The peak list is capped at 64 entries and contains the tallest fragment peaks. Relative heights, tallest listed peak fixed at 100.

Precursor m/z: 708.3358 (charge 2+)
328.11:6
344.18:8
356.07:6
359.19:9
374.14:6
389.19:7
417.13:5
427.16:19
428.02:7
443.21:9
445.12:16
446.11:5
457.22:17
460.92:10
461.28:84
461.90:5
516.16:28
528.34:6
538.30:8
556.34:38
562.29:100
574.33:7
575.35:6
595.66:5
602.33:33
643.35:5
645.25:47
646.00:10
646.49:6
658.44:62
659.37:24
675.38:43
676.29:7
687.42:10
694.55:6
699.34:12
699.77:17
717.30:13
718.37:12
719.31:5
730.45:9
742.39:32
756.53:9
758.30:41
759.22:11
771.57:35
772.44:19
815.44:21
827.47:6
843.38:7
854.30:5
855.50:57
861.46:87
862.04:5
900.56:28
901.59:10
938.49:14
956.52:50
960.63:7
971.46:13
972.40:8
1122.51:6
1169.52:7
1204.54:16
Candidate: C(pyrocam)ETAAELPATIEK - moderate, 70%
Assignments:
- 389.19: y3
- 658.44: y6
- 771.57: y7
- 900.56: y8
- 971.46: y9
- 374.14: b3
- 445.12: b4
- 516.16: b5
- 645.25: b6
- 758.30: b7
- 855.50: b8
- 356.07: b3-18
- 427.16: b4-18
- 1122.51: b11-18
- 417.13: a4
- 827.47: a8
- 699.34: precursor-18^2
- 428.02: b4-18 13C
- 446.11: b4 13C
- 659.37: y6 13C
- 759.22: b7 13C
- 772.44: y7 13C
- 901.59: y8 13C
- 972.40: y9 13C

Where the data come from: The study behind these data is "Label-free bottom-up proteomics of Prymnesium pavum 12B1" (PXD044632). Sample from Prymnesium parvum. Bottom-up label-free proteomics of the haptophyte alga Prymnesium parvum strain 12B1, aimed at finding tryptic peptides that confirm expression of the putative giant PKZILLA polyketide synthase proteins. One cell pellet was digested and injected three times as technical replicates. The sample: strain: 12B1; material: lyophilized cell pellet; extract: tryptic peptides (urea/SDS lysate). Proteins were proteolysed with trypsin. Spectra from Orbitrap Fusion, fragmentation method CID. The fragment scans are low resolution (about ±0.5 m/z).